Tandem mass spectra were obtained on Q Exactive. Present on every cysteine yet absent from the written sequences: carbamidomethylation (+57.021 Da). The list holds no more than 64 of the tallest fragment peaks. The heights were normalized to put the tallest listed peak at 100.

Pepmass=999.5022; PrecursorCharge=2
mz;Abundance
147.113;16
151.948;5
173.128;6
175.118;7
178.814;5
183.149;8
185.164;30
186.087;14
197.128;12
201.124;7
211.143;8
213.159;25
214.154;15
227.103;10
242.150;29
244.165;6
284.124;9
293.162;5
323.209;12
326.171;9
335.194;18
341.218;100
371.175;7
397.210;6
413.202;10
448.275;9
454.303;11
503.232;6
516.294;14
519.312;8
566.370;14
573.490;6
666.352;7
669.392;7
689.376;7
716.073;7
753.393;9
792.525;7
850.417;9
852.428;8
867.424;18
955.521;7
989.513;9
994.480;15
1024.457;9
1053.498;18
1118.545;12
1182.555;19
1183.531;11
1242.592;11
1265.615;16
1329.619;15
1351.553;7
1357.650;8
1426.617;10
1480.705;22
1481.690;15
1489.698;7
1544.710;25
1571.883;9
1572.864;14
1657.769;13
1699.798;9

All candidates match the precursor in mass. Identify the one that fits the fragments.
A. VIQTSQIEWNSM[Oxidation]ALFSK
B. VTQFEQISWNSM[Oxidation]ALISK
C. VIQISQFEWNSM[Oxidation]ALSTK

C fits best. In terms of matched b and y ions, the counts are 4 for A, 3 for B and 16 for C.

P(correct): 0.99
Identified fragments: y(1) at 147.113, int IS-CO at 173.128, a(2) at 185.164, int IS at 201.124, b(2) at 213.159, int IQ-CO at 214.154, int IQ at 242.150, b(3)-H2O at 323.209, y(3) at 335.194, b(3) at 341.218, y(4) at 448.275, b(4) at 454.303, y(5) at 519.312, y(6) at 666.352, b(6) at 669.392, y(7)-CH4SO at 689.376, y(7) at 753.393, y(8)-NH3 at 850.417, y(8) at 867.424, y(9)-CH4SO at 989.513, y(9) at 1053.498, y(10)-CH4SO at 1118.545, y(10) at 1182.555, y(11)-CH4SO at 1265.615, y(11) at 1329.619, y(13)-CH4SO at 1480.705, y(13)-CH4SO isotope at 1481.690, y(13) at 1544.710, y(14) at 1657.769